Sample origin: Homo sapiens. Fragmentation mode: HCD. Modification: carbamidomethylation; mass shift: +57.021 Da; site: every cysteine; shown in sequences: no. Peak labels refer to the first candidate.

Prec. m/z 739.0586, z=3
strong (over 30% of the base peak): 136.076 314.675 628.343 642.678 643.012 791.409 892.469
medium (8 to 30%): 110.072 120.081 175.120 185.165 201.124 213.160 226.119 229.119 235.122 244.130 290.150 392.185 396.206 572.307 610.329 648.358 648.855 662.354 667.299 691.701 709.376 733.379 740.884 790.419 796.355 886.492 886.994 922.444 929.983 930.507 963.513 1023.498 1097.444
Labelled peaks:
110.072 → imm. H
120.081 → imm. F
175.120 → y1
290.150 → b3
642.678 → y16^3
643.012 → y16^3 iso1
662.354 → b12^2
691.701 → y17^3
733.379 → precursor-NH3^3
892.469 → y7
963.513 → y16^2
Proposed peptides:
- AAFPHLVHAELHPSSFWLR: tentative, 60%